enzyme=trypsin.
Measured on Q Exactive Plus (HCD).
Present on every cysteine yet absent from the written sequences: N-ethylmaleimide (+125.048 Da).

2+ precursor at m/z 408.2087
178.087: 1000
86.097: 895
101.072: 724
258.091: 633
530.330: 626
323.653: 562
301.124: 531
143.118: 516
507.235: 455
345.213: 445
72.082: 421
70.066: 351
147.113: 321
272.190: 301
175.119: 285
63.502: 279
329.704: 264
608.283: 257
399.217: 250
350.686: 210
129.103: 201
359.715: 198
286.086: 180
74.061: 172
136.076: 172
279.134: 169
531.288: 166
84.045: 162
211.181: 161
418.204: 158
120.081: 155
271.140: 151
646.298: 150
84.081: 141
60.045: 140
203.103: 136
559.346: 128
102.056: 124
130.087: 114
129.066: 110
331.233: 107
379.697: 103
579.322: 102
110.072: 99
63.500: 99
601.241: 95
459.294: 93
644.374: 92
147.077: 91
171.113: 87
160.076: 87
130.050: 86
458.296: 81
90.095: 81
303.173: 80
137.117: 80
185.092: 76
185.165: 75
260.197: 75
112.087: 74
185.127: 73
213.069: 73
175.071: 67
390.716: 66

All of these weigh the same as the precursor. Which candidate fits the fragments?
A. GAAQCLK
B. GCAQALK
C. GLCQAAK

Answer: B
The b and y ion matches total 4 for A, 7 for B and 3 for C.

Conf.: 99%
Peak labels: immonium Q-17 (84.045); immonium K-17 (84.081); immonium L/I (86.097); immonium Q (101.072); y1-18 (129.103); y1-17 (130.087); y1 (147.113); a2 (258.091); y2 (260.197); internal AQA (271.140); b2 (286.086); y3 (331.233); y6(2+) (379.697); y4 (459.294); y5 (530.330)